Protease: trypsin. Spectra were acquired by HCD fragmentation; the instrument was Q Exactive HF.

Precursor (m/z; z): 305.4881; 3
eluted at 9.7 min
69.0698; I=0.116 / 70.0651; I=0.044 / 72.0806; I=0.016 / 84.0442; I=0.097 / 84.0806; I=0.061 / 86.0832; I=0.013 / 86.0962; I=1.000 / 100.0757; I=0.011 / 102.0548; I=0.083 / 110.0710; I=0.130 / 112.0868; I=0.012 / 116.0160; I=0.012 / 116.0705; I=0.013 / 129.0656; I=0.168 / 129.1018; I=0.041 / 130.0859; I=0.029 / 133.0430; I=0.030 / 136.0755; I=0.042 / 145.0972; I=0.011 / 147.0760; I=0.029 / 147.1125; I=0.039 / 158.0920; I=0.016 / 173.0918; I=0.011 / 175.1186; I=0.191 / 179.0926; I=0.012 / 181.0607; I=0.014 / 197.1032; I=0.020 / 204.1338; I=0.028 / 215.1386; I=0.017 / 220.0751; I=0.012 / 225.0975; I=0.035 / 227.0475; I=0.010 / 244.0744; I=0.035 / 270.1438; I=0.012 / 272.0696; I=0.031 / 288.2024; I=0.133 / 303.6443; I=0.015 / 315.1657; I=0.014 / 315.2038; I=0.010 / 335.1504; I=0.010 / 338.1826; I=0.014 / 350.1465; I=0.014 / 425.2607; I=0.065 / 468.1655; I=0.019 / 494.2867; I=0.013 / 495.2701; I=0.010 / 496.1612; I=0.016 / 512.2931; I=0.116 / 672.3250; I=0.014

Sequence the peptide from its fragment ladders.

The precursor has m/z 305.4881 and charge 3+, which gives a neutral mass of 913.442 Da.

y-ion ladder, read starting at the C-terminus, from H2O plus a proton (19.018):
y1 175.1186: +156.1008 = R
y2 288.2024: +113.0838 = L/I
y3 425.2607: +137.0583 = H
y4 512.2931: +87.0324 = S
y5 672.3250: +160.0319 = C(+57.02)
Difference between MH+ and the last y ion: 242.12 = a mass that would fit E + L/I, or K + N

These steps get as far as <gap 242.12>C(cam)SHLR, leaving the gaps open. Read L as L or I.

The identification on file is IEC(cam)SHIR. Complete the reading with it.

242.12: IE, 242.127 by calculation
Total: 913.444 Da calculated, 913.442 Da from the precursor.

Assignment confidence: high
Fragment assignments: 84.0442 immonium E-H2O; 86.0962 immonium L/I; 102.0548 immonium E; 110.0710 immonium H; 112.0868 immonium R-NH3; 133.0430 immonium C(cam); 158.0920 y1-NH3; 175.1186 y1; 197.1032 internal-SH-CO; 215.1386 a2; 225.0975 internal-SH; 288.2024 y2; 338.1826 internal-SHI; 425.2607 y3; 494.2867 y4-H2O; 495.2701 y4-NH3; 512.2931 y4; 672.3250 y5